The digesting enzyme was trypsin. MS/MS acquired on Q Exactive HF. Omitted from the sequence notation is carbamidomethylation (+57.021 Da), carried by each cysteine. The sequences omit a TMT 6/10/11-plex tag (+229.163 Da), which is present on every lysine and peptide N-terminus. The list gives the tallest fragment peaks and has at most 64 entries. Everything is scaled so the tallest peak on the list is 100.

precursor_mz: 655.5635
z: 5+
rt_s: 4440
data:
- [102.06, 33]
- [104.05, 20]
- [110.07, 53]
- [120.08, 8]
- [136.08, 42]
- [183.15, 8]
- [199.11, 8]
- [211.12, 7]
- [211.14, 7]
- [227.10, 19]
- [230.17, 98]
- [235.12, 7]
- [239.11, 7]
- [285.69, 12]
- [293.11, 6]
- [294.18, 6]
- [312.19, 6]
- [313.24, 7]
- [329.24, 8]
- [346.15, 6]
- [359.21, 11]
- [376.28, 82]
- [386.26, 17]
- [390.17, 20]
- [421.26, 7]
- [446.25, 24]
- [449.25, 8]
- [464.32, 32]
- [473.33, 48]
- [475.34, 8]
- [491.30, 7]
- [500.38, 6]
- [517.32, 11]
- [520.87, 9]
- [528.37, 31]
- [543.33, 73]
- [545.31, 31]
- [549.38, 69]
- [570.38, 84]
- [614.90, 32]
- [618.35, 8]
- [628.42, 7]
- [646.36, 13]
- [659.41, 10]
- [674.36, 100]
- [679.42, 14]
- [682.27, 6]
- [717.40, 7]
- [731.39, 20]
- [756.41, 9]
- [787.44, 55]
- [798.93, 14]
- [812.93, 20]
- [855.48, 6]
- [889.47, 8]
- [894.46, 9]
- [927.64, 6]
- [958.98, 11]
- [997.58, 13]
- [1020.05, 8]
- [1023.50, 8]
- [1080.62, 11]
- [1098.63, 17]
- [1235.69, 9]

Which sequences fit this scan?
ESVELPLTHPEYYEEMGIKPPK
Estimated probability: 99%
Also possible: none close

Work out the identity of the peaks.
102.06 [imm(E)], 104.05 [imm(M)], 110.07 [imm(H)], 136.08 [imm(Y)], 183.15 [int. LP-CO], 199.11 [int. PE-CO], 211.12 [int. TH-CO], 211.14 [int. LP], 227.10 [int. PE], 230.17 [tag ion], 235.12 [int. HP], 239.11 [int. TH], 285.69 [y3 2+], 293.11 [int. EY], 294.18 [int. PLT-H2O], 312.19 [int. PLT], 359.21 [b1], 376.28 [y1], 390.17 [int. PEY], 446.25 [b2], 449.25 [int. PLTH], 464.32 [y4 2+], 473.33 [y2], 517.32 [a3], 520.87 [y5 2+], 528.37 [int. GIK], 545.31 [b3], 549.38 [y6 2+], 570.38 [y3], 614.90 [y7 2+], 618.35 [b9 2+], 646.36 [a4], 659.41 [int. MGIK], 674.36 [b4], 679.42 [y8 2+], 682.27 [int. PEYYE], 731.39 [b11 2+], 787.44 [b5], 812.93 [b12 2+], 894.46 [b13 2+], 927.64 [y4], 958.98 [b14 2+], 997.58 [b7], 1020.05 [y13 2+], 1023.50 [b15 2+], 1080.62 [b8-H2O], 1098.63 [b8], 1235.69 [b9]

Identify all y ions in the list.
y1, y2, y3, y4, y5, y6, y7, y8 and y13.

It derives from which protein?
26S proteasome regulatory subunit 4 (Psmc1, P62192), residues 199 to 220.

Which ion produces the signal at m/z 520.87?
m/z 520.87, ion y5 2+, the last 5 residues (IKPPK), charge 2+.